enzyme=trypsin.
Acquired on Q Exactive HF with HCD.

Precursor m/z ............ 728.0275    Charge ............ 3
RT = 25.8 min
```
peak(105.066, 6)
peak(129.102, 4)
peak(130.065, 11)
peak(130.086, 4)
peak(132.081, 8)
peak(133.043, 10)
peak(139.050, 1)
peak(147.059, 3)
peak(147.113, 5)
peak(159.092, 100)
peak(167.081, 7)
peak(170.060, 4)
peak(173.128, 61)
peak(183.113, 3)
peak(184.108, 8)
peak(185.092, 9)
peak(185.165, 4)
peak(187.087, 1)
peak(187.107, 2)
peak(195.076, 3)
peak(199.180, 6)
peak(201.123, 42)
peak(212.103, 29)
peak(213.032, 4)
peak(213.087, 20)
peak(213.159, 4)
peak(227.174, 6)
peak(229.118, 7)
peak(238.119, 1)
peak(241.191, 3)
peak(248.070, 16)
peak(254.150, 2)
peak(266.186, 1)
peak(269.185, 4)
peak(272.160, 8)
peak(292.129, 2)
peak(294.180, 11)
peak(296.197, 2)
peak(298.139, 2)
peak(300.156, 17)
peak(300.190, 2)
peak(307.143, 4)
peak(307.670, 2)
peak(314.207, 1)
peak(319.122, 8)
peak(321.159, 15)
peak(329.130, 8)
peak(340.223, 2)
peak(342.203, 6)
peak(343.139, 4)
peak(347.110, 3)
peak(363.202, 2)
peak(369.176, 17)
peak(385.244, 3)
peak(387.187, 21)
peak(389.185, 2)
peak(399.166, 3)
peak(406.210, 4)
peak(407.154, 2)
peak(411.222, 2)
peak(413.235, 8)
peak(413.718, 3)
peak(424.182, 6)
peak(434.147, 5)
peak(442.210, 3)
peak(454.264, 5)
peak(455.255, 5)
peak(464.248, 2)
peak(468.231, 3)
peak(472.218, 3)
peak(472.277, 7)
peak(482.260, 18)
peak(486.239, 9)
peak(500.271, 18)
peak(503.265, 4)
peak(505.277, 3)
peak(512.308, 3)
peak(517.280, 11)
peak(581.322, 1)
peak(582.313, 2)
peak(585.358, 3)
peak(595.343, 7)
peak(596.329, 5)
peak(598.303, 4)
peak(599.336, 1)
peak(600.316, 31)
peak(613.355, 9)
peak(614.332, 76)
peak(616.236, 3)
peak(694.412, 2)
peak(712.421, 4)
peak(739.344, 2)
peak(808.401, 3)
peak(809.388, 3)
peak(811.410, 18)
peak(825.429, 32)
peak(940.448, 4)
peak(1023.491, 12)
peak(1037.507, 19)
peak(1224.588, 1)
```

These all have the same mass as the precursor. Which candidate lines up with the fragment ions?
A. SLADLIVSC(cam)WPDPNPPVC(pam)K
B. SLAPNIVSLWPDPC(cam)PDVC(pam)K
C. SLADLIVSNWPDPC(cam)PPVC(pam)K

A, namely SLADLIVSC(cam)WPDPNPPVC(pam)K. b and y ions with a match: 14 for A, 5 for B and 11 for C.

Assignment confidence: 90%
Peaks accounted for:
147.113 → y1
321.159 → y2
517.280 → y4
614.332 → y5
307.670 → y5^2
825.429 → y7
940.448 → y8
1037.507 → y9
201.123 → b2
272.160 → b3
387.187 → b4
500.271 → b5
613.355 → b6
712.421 → b7
129.102 → y1-H2O
130.086 → y1-NH3
808.401 → y7-NH3
183.113 → b2-H2O
254.150 → b3-H2O
369.176 → b4-H2O
482.260 → b5-H2O
595.343 → b6-H2O
694.412 → b7-H2O
173.128 → a2
472.277 → a5
585.358 → a6
184.108 → int PN-CO
185.092 → int PD-CO
185.165 → int IV-CO
187.107 → int VS
199.180 → int LI-CO
212.103 → int PN
213.087 → int PD
213.159 → int IV
227.174 → int LI
229.118 → int DL
248.070 → int SC(cam)
294.180 → int PPV
300.156 → int LAD
300.190 → int IVS
342.203 → int DLI
399.166 → int WPD
406.210 → int PNPP
424.182 → int PDPN
434.147 → int SC(cam)W
505.277 → int PNPPV
133.043 → C(cam) immonium
159.092 → W immonium